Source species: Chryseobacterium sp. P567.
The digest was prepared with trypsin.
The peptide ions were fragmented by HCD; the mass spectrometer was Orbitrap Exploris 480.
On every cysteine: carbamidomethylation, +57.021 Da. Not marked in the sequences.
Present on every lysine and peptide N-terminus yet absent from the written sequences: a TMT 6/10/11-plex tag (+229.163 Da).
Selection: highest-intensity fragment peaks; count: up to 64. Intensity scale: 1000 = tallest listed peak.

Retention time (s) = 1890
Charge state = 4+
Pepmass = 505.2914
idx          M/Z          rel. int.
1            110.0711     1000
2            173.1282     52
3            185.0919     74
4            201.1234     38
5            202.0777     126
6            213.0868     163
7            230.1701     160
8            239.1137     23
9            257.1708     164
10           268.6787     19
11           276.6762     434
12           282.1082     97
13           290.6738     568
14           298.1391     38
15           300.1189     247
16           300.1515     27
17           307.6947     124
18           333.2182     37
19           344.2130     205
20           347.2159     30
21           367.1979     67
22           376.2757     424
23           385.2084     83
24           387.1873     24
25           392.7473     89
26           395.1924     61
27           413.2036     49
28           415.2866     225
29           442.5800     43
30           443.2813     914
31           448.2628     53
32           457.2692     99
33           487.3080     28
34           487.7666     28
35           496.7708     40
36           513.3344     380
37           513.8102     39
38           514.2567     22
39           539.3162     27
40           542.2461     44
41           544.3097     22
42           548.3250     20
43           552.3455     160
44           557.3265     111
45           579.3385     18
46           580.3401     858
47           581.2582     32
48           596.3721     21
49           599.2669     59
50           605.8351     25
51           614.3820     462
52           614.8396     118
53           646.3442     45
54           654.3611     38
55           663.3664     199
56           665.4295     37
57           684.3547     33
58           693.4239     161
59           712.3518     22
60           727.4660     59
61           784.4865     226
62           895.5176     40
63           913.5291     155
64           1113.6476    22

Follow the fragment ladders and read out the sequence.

Precursor at m/z 505.2914 and 4+, hence neutral mass 2017.136 Da.

y ions, from the C-terminus, starting at water plus a proton (19.018):
y1 376.2757: +357.2579 = K(+229.16)
y2 513.3344: +137.0587 = H
y3 614.3820: +101.0476 = T
y4 727.4660: +113.0840 = L/I
y5 784.4865: +57.0205 = G
y6 913.5291: +129.0426 = E
y8 1113.6476: +200.1185 = a gap consistent with L/I + S, or T + V
From the final y ion to the whole peptide (MH+): 904.50 = residues left unassigned

b ions: N-terminus first, starting mass one proton (1.007):
b1 344.2130: +343.2057 = N with the terminal +229.16
b2 443.2813: +99.0683 = V
b3 580.3401: +137.0588 = H
b4 693.4239: +113.0838 = L/I

Joining the ladders at b 693.4239 and y 1113.6476: 212.08 = a gap consistent with D + P

So far the sequence reads NVHL<gap 212.08><gap 200.1185>EGLTHK, with masses in place of the unread parts. L is written for L/I.

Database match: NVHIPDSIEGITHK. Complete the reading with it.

The gap of 212.08 is PD, calculated 212.080.
The gap of 200.1185 is SI, calculated 200.116.
The whole peptide comes to 2017.136 Da, against 2017.136 measured.

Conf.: 99%
Annotated peaks: Imm-H = 110.0711, int(SI-CO) = 173.1282, int(PD-CO) = 185.0919, int(SI) = 201.1234, int(PD) = 213.0868, whole tag = 230.1701, int(TH) = 239.1137, y2++ = 257.1708, int(PDS-H2O) = 282.1082, b3++ = 290.6738, int(PDS) = 300.1189, y3++ = 307.6947, b1 = 344.2130, b4++ = 347.2159, y1 = 376.2757, int(SIEG) = 387.1873, y5++ = 392.7473, int(IPDS) = 413.2036, a2 = 415.2866, y10+++ = 442.5800, b2 = 443.2813, y6-H2O++ = 448.2628, y6++ = 457.2692, b7-H2O++ = 487.7666, b7++ = 496.7708, y2 = 513.3344, y7++ = 513.8102, int(PDSIE) = 542.2461, b8-H2O++ = 544.3097, y8-H2O++ = 548.3250, a3 = 552.3455, y8++ = 557.3265, b3 = 580.3401, y3-H2O = 596.3721, int(PDSIEG) = 599.2669, y9-H2O++ = 605.8351, y3 = 614.3820, y9++ = 614.8396, b10++ = 646.3442, y10-H2O++ = 654.3611, y10++ = 663.3664, a4 = 665.4295, b4 = 693.4239, y4 = 727.4660, y5 = 784.4865, y6-H2O = 895.5176, y6 = 913.5291, y8 = 1113.6476